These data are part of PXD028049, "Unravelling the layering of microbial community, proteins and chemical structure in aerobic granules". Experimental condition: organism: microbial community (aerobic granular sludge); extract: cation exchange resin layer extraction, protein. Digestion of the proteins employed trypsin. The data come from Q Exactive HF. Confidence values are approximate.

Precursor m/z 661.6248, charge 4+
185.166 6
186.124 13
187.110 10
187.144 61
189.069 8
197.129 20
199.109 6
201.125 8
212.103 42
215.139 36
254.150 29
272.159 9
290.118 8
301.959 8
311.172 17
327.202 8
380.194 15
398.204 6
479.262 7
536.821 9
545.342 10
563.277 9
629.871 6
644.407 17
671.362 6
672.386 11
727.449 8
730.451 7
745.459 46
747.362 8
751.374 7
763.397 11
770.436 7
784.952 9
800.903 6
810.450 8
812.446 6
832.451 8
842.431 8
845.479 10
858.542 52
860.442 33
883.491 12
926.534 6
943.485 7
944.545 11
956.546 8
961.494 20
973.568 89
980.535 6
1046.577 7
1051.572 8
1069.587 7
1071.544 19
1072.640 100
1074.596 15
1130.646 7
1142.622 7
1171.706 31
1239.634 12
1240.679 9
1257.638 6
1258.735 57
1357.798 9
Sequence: LTGMAFRVPTPNVSVVDLTVRLEK isolated at M+1, probability 0.90
Mods: none; Formula: C118H200N32O34S; Calculated monoisotopic mass: 2641.4625 Da; Matched intensity: 66%; Bonds covered: 12 of 23; Observed mass: 2642.470 Da (M+1 peak); Order taken from the database: L1-T2, M4-T10, P11-N12, R21-K24
Fragment ions:
y(4): 545.342
y(5): 644.407
y(6): 745.459
y(7): 858.542
y(8): 973.568
y(9): 1072.640
y(9)^2+: 536.821
y(10): 1171.706
y(11): 1258.735
y(11)^2+: 629.871
y(12): 1357.798
y(14)^2+: 784.952
b(2): 215.139
b(3): 272.159
y(6)-H2O: 727.449
y(8)-NH3: 956.546
b(2)-H2O: 197.129
b(3)-H2O: 254.150
a(2): 187.144
internal-VS: 187.110
internal-GM: 189.069
internal-PT: 199.109
internal-TV: 201.125
internal-PN: 212.103
internal-TGM: 290.118
internal-PNV: 311.172
internal-PNVS: 398.204